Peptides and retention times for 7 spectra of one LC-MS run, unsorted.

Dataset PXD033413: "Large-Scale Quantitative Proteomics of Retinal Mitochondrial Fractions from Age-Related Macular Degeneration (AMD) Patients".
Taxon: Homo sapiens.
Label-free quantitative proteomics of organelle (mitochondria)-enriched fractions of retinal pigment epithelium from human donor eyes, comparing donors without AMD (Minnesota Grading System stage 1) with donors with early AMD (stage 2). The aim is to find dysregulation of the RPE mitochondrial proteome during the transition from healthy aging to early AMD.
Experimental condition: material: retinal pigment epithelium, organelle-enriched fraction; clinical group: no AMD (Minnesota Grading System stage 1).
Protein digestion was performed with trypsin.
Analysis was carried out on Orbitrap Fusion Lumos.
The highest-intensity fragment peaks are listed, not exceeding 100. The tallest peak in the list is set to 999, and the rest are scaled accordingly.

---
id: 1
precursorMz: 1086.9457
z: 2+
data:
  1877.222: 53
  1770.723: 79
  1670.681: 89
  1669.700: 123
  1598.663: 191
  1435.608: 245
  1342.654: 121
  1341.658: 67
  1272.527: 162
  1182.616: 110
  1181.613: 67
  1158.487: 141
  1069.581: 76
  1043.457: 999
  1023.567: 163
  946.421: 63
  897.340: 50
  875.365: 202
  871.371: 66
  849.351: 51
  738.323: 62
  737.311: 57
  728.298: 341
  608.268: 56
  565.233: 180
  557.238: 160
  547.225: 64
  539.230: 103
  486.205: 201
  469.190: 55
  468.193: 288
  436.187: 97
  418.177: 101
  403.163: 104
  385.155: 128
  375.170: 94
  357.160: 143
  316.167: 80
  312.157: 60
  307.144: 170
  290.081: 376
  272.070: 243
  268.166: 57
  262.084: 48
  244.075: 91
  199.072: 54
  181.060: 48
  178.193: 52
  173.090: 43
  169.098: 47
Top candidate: EC[Carbamidomethyl]LTAYYNDPAFYEEC[Carbamidomethyl]K - 0.99
Peak assignments:
y2 307.144
y3 436.187
y4 565.233
y5 728.298
y6 875.365
y7 946.421
y8 1043.457
y9 1158.487
y10 1272.527
y11 1435.608
y12 1598.663
y13 1669.700
y14 1770.723
b2 290.081
b3 403.163
b6 738.323
y3-18 418.177
y4-18 547.225
b2-18 272.070
b3-18 385.155
b4-18 486.205
b5-18 557.238
a2 262.084
a3 375.170
PA internal 169.098
PAF internal 316.167
Retention time: 82.4 min

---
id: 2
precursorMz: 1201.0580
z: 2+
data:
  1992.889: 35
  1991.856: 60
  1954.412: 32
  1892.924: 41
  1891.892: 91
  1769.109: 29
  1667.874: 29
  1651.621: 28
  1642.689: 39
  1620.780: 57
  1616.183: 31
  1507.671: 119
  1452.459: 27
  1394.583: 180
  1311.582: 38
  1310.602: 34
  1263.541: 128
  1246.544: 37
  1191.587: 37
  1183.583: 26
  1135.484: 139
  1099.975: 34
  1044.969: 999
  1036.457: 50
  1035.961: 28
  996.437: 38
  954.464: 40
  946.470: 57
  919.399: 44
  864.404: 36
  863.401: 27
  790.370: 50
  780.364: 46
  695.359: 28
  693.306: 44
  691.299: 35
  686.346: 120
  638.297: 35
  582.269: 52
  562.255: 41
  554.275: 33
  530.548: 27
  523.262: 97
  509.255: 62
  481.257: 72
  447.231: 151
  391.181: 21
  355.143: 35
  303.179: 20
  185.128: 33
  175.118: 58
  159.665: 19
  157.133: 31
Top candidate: ALQPPC[Carbamidomethyl]NLLMQSEEVEDSGGAR - 0.99
Peak assignments:
y1 175.118
y3 303.179
y5 447.231
y6 562.255
y7 691.299
y8 790.370
y9 919.399
y11 1135.484
y12 1263.541
y13 1394.583
y14 1507.671
y18 1991.856
y18(2+) 996.437
y19(2+) 1044.969
b2 185.128
y19-18(2+) 1035.961
y19-17(2+) 1036.457
a2 157.133
PPC[Carbamidomethyl] internal 355.143
PPC[Carbamidomethyl]NL internal 582.269
Retention time: 93.7 min

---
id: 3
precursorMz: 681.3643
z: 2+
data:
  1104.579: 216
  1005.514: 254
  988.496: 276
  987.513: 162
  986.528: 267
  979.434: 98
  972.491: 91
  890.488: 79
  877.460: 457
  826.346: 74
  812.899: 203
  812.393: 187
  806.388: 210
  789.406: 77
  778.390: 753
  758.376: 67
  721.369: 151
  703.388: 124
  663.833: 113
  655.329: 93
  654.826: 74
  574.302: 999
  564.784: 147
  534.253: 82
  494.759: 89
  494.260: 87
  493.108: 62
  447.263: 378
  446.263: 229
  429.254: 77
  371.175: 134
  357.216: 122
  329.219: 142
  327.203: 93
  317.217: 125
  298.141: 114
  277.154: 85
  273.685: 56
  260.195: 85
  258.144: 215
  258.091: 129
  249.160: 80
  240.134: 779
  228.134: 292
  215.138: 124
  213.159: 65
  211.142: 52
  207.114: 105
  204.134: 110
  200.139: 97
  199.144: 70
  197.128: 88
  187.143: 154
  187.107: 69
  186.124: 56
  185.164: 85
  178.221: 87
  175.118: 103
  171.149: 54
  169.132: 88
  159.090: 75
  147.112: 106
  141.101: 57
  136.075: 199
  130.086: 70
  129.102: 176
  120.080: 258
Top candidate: ASVVQVGFPC[Carbamidomethyl]LGK - 0.99
Peak assignments:
y1 147.112
y2 204.134
y3 317.217
y5 574.302
y6 721.369
y7 778.390
y8 877.460
y9 1005.514
y10 1104.579
b3 258.144
b4 357.216
y1-18 129.102
y1-17 130.086
y2-18 186.124
y2-17 187.107
y9-17 988.496
b3-18 240.134
a4 329.219
VV-28 internal 171.149
VV internal 199.144
VQ-28 internal 200.139
VQ internal 228.134
PC[Carbamidomethyl] internal 258.091
VVQ internal 327.203
PC[Carbamidomethyl]L internal 371.175
immonium F 120.080
Retention time: 89.8 min

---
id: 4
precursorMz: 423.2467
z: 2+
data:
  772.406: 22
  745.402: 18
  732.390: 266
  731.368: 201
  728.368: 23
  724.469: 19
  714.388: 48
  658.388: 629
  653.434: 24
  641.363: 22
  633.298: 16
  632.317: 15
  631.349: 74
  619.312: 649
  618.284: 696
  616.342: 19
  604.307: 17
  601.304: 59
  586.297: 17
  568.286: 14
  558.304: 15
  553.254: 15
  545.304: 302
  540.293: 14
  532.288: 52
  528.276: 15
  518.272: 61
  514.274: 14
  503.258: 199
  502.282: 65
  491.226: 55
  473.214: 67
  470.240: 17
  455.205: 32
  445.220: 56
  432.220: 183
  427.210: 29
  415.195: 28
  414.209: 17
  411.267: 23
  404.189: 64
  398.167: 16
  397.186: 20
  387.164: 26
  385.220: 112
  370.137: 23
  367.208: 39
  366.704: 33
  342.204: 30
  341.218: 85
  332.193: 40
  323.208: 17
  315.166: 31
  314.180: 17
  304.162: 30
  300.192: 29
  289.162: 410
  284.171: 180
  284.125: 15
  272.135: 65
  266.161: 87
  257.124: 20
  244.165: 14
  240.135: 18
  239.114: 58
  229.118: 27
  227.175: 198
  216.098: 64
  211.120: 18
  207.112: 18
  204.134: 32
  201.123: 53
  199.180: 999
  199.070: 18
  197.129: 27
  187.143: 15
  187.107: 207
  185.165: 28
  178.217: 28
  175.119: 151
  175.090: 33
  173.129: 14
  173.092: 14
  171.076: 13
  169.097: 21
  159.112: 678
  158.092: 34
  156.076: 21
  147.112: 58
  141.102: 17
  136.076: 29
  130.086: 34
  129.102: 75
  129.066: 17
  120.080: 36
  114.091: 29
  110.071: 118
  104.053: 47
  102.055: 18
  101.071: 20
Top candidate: LLSFTHK - 0.99
Peak assignments:
y1 147.112
y2 284.171
y3 385.220
y4 532.288
y5 619.312
y6(2+) 366.704
b2 227.175
y1-18 129.102
y1-17 130.086
y2-18 266.161
y3-18 367.208
y4-18 514.274
y5-18 601.304
y6-18 714.388
a2 199.180
SFTH internal 473.214
immonium H 110.071
immonium F 120.080
Probable second peptide in the scan: LLDVDNR (2+), giving y1 175.119, y2 289.162, b3 342.204, y3 404.189, y4 503.258, y5 618.284, y6 731.368
Retention time: 33.4 min

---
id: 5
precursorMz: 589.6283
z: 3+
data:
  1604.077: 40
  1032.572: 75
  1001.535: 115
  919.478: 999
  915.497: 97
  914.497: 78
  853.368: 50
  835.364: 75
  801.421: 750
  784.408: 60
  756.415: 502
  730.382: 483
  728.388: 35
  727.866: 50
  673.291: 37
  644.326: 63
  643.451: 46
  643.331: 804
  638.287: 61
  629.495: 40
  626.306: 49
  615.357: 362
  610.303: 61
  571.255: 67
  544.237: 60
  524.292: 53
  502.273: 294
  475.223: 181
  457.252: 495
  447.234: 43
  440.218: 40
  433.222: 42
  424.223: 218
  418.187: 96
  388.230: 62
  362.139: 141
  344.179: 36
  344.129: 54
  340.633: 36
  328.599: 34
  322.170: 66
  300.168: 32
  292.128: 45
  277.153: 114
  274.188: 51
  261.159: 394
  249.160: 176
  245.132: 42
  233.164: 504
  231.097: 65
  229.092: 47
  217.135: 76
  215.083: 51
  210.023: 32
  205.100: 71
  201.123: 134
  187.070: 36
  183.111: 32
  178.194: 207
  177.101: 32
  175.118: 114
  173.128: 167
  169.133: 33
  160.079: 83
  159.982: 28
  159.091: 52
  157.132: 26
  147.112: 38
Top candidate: MTELYQSLADLNNVR - 0.99
Peak assignments:
y1 175.118
y2 274.188
y3 388.230
y4 502.273
y5 615.357
y6 730.382
y7 801.421
y8 914.497
y9 1001.535
b3 362.139
b4 475.223
b5 638.287
b7 853.368
b2-18 215.083
b3-18 344.129
b7-18 835.364
a2 205.100
TEL internal 344.179
Retention time: 104.1 min

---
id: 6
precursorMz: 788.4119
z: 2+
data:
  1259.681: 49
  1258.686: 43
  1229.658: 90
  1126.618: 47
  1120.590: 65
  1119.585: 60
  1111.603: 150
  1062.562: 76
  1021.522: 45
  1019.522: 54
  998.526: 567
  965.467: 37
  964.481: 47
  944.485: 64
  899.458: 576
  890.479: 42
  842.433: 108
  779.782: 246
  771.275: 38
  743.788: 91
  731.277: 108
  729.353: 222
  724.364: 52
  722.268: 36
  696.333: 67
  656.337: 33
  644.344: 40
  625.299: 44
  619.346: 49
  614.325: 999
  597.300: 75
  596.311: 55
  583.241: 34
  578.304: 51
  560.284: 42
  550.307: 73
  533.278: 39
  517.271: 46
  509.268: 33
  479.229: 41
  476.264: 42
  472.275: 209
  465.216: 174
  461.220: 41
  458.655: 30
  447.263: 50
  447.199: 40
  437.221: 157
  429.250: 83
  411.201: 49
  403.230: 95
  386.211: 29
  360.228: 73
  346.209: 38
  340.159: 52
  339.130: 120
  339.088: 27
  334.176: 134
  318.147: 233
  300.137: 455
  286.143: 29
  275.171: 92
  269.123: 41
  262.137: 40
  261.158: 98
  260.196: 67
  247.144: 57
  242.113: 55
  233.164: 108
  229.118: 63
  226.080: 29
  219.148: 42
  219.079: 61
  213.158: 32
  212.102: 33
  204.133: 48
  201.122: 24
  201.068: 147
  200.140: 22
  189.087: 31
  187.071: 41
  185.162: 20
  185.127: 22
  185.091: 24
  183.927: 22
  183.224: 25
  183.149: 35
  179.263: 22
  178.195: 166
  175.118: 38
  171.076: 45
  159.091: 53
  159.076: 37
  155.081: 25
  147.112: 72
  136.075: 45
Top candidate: MSVFIVGIDPNGAAGK - 0.99
Peak assignments:
y1 147.112
y2 204.133
y3 275.171
y4 346.209
y5 403.230
y6 517.271
y7 614.325
y8 729.353
y9 842.433
y10 899.458
y11 998.526
y12 1111.603
y13 1258.686
b2 219.079
b3 318.147
b4 465.216
b5 578.304
y7-17 597.300
b2-18 201.068
b3-18 300.137
b4-18 447.199
b5-18 560.284
b9-18 944.485
a4 437.221
a5 550.307
ID-28 internal 201.122
PN internal 212.102
IV internal 213.158
VF-28 internal 219.148
ID internal 229.118
FI-28 internal 233.164
VF internal 247.144
FI internal 261.158
PNG internal 269.123
SVF internal 334.176
PNGA internal 340.159
VFI internal 360.228
PNGAA internal 411.201
SVFI internal 447.263
y13+i 1259.681
Retention time: 109.3 min

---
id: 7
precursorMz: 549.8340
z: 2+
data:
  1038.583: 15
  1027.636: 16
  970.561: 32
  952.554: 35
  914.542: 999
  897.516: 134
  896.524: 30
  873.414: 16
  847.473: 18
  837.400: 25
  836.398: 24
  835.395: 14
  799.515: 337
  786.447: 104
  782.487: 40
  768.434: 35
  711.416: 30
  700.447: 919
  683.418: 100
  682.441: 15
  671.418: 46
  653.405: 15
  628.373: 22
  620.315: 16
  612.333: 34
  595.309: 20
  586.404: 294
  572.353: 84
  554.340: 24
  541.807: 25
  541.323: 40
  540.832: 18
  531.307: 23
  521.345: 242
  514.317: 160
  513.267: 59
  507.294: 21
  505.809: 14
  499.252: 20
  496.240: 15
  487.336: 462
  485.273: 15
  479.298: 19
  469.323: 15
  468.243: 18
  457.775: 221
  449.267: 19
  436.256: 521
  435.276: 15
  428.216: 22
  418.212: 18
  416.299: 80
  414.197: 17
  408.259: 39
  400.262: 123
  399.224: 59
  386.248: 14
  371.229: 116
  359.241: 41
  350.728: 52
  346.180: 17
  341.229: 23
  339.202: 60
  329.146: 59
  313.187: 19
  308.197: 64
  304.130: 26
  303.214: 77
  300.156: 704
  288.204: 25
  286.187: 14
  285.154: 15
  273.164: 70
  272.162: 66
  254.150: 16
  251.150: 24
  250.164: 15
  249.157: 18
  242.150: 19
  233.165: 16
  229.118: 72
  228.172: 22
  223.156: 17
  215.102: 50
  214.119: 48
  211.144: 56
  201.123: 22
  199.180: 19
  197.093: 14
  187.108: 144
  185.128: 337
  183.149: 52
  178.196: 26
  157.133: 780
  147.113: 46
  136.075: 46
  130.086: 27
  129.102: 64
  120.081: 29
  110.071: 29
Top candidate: ALDVNVALRK - 0.99
Peak assignments:
y1 147.113
y2 303.214
y3 416.299
y4 487.336
y5 586.404
y6 700.447
y6(2+) 350.728
y7 799.515
y7(2+) 400.262
y8 914.542
y8(2+) 457.775
y9 1027.636
y9(2+) 514.317
b2 185.128
b3 300.156
b4 399.224
b5 513.267
b6 612.333
b9 952.554
y1-18 129.102
y1-17 130.086
y2-17 286.187
y4-18 469.323
y6-17 683.418
y7-17 782.487
y8-18 896.524
y8-17 897.516
y9-17(2+) 505.809
b5-17 496.240
b6-17 595.309
a2 157.133
a3 272.162
a4 371.229
a5 485.273
prec-18(2+) 540.832
prec-17(2+) 541.323
DV-28 internal 187.108
LD-28 internal 201.123
VN internal 214.119
DV internal 215.102
LD internal 229.118
NVA internal 285.154
VNV internal 313.187
DVN internal 329.146
ALR internal 341.229
DVNV internal 428.216
Retention time: 42.0 min